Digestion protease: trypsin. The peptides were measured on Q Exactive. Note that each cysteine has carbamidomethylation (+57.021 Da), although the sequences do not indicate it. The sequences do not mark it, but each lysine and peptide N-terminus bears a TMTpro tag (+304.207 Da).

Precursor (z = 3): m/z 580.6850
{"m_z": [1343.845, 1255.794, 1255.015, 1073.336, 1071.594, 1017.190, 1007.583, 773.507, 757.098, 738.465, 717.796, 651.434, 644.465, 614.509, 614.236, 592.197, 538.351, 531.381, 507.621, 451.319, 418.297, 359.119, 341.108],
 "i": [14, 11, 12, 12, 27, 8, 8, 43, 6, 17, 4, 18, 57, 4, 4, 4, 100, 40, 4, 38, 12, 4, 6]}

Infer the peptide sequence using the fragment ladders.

The precursor at m/z 580.6850 with charge 3+ has a neutral mass of 1739.033 Da.

y fragments, read from the C-terminus, starting with one water and one proton (19.018):
y1 451.319: +432.301 = K(+304.21)
y2 538.351: +87.032 = S
y3 651.434: +113.083 = L/I
y4 738.465: +87.031 = S
Subtract the last y ion from the whole peptide (MH+): 1001.58 = a gap of unknown composition

b ladder as read from the N-terminus, with a proton (1.007) as the base:
b1 418.297: +417.290 = L/I with the terminal +304.21
b2 531.381: +113.084 = L/I
b3 644.465: +113.084 = L/I
b4 773.507: +129.042 = E

Across the two ladders, b 773.507 to the complement of y 738.465: 229.08 = a gap consistent with D + N

From these steps alone: LLLE[229.08 Da]SLSK. Each L may be isoleucine.

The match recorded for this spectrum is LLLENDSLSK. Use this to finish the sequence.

ND accounts for the 229.08 gap (calc. 229.070).
The peptide's calculated mass is 1739.033 Da.

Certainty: 99%
Assigned peaks: internal-END-18 at 341.108 | internal-END at 359.119 | b1 at 418.297 | y1 at 451.319 | b2 at 531.381 | y2 at 538.351 | b3 at 644.465 | y3 at 651.434 | y4 at 738.465 | b4 at 773.507 | b7-18 at 1071.594